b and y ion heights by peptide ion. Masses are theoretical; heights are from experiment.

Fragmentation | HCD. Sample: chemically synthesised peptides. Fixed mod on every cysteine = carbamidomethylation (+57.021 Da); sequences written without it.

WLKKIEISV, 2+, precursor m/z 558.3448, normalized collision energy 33
#1 118.086 / 0.29 y1
#2 205.118 / 1.00 y2
#3 300.171 / 0.20 b2
#4 318.202 / 0.09 y3
#5 399.747 / 0.06 b6^2+
#6 428.266 / 0.08 b3
#7 456.289 / 0.11 b7^2+
#8 499.805 / 0.17 b8^2+
#9 556.361 / 0.09 b4
#10 560.329 / 0.03 y5
#11 669.445 / 0.15 b5
#12 688.424 / 0.25 y6
#13 798.487 / 0.53 b6
#14 816.519 / 0.77 y7
#15 911.571 / 0.38 b7
#16 929.603 / 0.38 y8
#17 998.603 / 0.07 b8

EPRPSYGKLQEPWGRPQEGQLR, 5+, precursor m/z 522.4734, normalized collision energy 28
#1 175.119 / 0.03 y1
#2 288.203 / 0.03 y2
#3 414.222 / 0.02 y7^2+
#4 416.262 / 0.02 y3
#5 441.902 / 0.60 y11^3+
#6 473.283 / 0.05 y4
#7 480.257 / 0.01 b4
#8 492.273 / 0.02 y8^2+
#9 520.783 / 1.00 y9^2+
#10 523.600 / 0.02 b13^3+
#11 567.289 / 0.01 b5
#12 578.809 / 0.03 b10^2+
#13 602.326 / 0.04 y5
#14 607.995 / 0.01 y15^3+
#15 613.823 / 0.56 y10^2+
#16 626.992 / 0.19 b16^3+
#17 627.003 / 0.19 y16^3+
#18 643.330 / 0.01 b11^2+
#19 662.349 / 0.85 y11^2+
#20 669.678 / 0.01 b17^3+
#21 681.357 / 0.06 y17^3+
#22 691.857 / 0.01 b12^2+
#23 710.368 / 0.04 y18^3+
#24 726.871 / 0.04 y12^2+
#25 787.373 / 0.03 b7
#26 790.900 / 0.03 y13^2+
#27 827.437 / 0.02 y7
#28 847.442 / 0.03 y14^2+

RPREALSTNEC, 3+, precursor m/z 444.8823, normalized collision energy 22
#1 179.048 / 0.33 y1
#2 308.091 / 0.02 y2
#3 362.217 / 0.02 b6^2+
#4 405.733 / 0.03 b7^2+
#5 456.257 / 0.06 b8^2+
#6 513.278 / 0.34 b9^2+
#7 577.799 / 1.00 b10^2+

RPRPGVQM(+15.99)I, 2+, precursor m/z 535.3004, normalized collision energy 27
#1 254.161 / 0.75 b2
#2 279.137 / 0.44 y2
#3 396.235 / 0.52 b7^2+
#4 410.262 / 0.60 b3
#5 469.753 / 0.87 b8^2+
#6 660.339 / 0.72 y6
#7 816.440 / 0.36 y7
#8 913.492 / 1.00 y8

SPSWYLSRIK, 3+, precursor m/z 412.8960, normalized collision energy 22
#1 147.113 / 0.03 y1
#2 185.092 / 0.28 b2
#3 252.169 / 0.02 y4^2+
#4 260.197 / 0.01 y2
#5 272.124 / 0.02 b3
#6 308.711 / 0.03 y5^2+
#7 390.242 / 0.11 y6^2+
#8 416.298 / 0.02 y3
#9 458.203 / 0.01 b4
#10 483.282 / 0.15 y7^2+
#11 489.246 / 0.02 b8^2+
#12 503.330 / 0.19 y4
#13 526.798 / 1.00 y8^2+
#14 545.788 / 0.02 b9^2+
#15 575.324 / 0.40 y9^2+
#16 616.414 / 0.10 y5
#17 621.267 / 0.05 b5
#18 734.351 / 0.01 b6
#19 779.477 / 0.09 y6
#20 965.557 / 0.01 y7
#21 977.484 / 0.01 b8
#22 1052.589 / 0.01 y8

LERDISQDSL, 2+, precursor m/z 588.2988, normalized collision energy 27
#1 132.102 / 0.26 y1
#2 219.134 / 0.66 y2
#3 334.161 / 0.15 y3
#4 421.722 / 0.08 b7^2+
#5 479.235 / 0.42 b8^2+
#6 522.751 / 0.22 b9^2+
#7 627.346 / 0.53 b5
#8 714.378 / 0.38 b6
#9 842.437 / 0.57 b7
#10 957.464 / 1.00 b8
#11 1044.496 / 0.33 b9

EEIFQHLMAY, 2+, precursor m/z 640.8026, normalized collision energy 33
#1 182.081 / 1.00 y1
#2 253.118 / 0.50 y2
#3 259.092 / 0.62 b2
#4 372.177 / 0.08 b3
#5 384.159 / 0.02 y3
#6 392.685 / 0.03 b6^2+
#7 455.218 / 0.01 y7^2+
#8 514.747 / 0.02 b8^2+
#9 634.302 / 0.16 y5
#10 647.304 / 0.03 b5
#11 762.360 / 0.04 y6
#12 784.362 / 0.19 b6
#13 897.446 / 0.24 b7
#14 909.429 / 0.15 y7
#15 1022.513 / 0.07 y8
#16 1028.487 / 0.12 b8
#17 1099.524 / 0.05 b9

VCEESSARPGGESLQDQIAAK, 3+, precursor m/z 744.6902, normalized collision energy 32
#1 147.113 / 0.27 y1
#2 218.150 / 0.27 y2
#3 260.106 / 0.65 b2
#4 289.187 / 0.38 y3
#5 389.149 / 0.18 b3
#6 402.271 / 0.11 y4
#7 530.330 / 0.18 y5
#8 645.357 / 0.09 y6
#9 735.389 / 0.10 y14^2+
#10 770.908 / 0.09 y15^2+
#11 773.415 / 0.12 y7
#12 814.424 / 0.26 y16^2+
#13 857.940 / 0.60 y17^2+
#14 886.499 / 0.04 y8
#15 922.461 / 0.81 y18^2+
#16 986.982 / 1.00 y19^2+
#17 1066.997 / 0.32 y20^2+
#18 1313.670 / 0.10 y13

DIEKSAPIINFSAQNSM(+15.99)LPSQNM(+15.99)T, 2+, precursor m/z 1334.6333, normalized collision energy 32
#1 229.118 / 0.04 b2
#2 267.101 / 0.05 y2
#3 358.161 / 0.05 b3
#4 381.144 / 0.13 y3
#5 486.256 / 0.04 b4
#6 509.202 / 0.05 y4
#7 573.288 / 0.07 b5
#8 596.234 / 0.03 y5
#9 644.325 / 0.17 b6
#10 693.287 / 1.00 y6
#11 741.378 / 0.02 b7
#12 806.371 / 0.14 y7
#13 854.462 / 0.06 b8
#14 858.434 / 0.01 b16^2+
#15 953.407 / 0.01 y8
#16 967.546 / 0.07 b9
#17 1040.439 / 0.02 y9
#18 1081.589 / 0.03 b10
#19 1154.482 / 0.01 y10
#20 1220.578 / 0.01 y22^2+
#21 1228.657 / 0.02 b11
#22 1315.689 / 0.01 b12
#23 1386.726 / 0.01 b13

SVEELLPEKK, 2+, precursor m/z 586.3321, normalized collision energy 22
#1 147.113 / 0.14 y1
#2 187.108 / 0.61 b2
#3 275.208 / 0.44 y2
#4 316.150 / 0.18 b3
#5 404.250 / 0.02 y3
#6 428.761 / 0.04 y7^2+
#7 445.193 / 0.26 b4
#8 493.282 / 1.00 y8^2+
#9 501.303 / 0.82 y4
#10 542.816 / 0.07 y9^2+
#11 558.277 / 0.33 b5
#12 614.387 / 0.45 y5
#13 671.361 / 0.32 b6
#14 727.471 / 0.26 y6
#15 856.514 / 0.30 y7
#16 897.456 / 0.12 b8
#17 985.556 / 0.61 y8

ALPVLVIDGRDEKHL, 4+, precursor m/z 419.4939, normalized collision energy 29
#1 132.102 / 0.31 y1
#2 185.128 / 0.48 b2
#3 269.161 / 0.45 y2
#4 282.181 / 0.08 b3
#5 381.250 / 0.13 b4
#6 397.256 / 0.13 y3
#7 427.728 / 0.31 y7^2+
#8 485.241 / 1.00 y8^2+
#9 494.334 / 0.17 b5
#10 497.616 / 0.19 y13^3+
#11 526.298 / 0.05 y4
#12 541.783 / 0.46 y9^2+
#13 591.317 / 0.39 y10^2+
#14 593.402 / 0.04 b6
#15 647.859 / 0.49 y11^2+
#16 697.394 / 0.13 y12^2+
#17 854.448 / 0.04 y7
#18 969.475 / 0.11 y8
#19 1082.559 / 0.06 y9